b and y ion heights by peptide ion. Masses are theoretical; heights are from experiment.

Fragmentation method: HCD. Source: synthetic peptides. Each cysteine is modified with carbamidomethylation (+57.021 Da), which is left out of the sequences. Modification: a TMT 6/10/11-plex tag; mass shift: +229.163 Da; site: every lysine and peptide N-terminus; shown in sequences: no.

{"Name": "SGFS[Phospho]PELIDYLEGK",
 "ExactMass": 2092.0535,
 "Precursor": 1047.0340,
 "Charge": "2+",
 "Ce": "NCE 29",
 "mz_values": [1405.778, 838.487, 433.297, 1066.598, 688.290, 562.340, 521.292, 1255.581, 317.202, 376.276, 675.424, 914.386, 1027.470, 1140.554, 1179.682, 374.224, 1660.771],
 "intensity_values": [10000, 5498, 4099, 2400, 1899, 1801, 1700, 1700, 1500, 1500, 1200, 1100, 1000, 1000, 1000, 900, 500],
 "ion": ["y10+", "y5+", "y2+", "y7+", "b4+", "y3+", "b3+", "b9+", "b1+", "y1+", "y4+", "b6+", "b7+", "b8+", "y8+", "b2+", "b12+"]}

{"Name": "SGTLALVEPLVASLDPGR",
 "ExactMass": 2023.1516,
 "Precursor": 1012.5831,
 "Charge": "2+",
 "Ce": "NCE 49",
 "mz_values": [329.193, 175.119, 659.393, 475.271, 588.355, 772.477, 317.202, 374.224, 871.545, 232.140, 1000.588, 1024.579],
 "intensity_values": [10000, 5698, 4600, 4099, 3799, 1700, 1300, 1300, 500, 400, 400, 100],
 "ion": ["y3+", "y1+", "b5+", "b3+", "b4+", "b6+", "b1+", "b2+", "b7+", "y2+", "b8+", "y10+"]}

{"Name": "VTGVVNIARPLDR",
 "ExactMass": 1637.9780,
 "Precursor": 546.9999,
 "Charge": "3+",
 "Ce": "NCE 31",
 "mz_values": [732.940, 175.119, 586.376, 655.881],
 "intensity_values": [10000, 7998, 2000, 2000],
 "ion": ["b12++", "y1+", "b4+", "y12++"]}

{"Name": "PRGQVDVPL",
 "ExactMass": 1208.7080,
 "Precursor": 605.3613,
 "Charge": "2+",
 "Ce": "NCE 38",
 "mz_values": [441.753, 229.155, 882.500, 442.253, 883.500, 491.288, 981.568, 539.814, 334.706, 384.240],
 "intensity_values": [10000, 5400, 4700, 3301, 1500, 1100, 1000, 400, 100, 100],
 "ion": ["b6++", "y2+", "b6+", "y8++", "y8+", "b7++", "b7+", "b8++", "b4++", "b5++"]}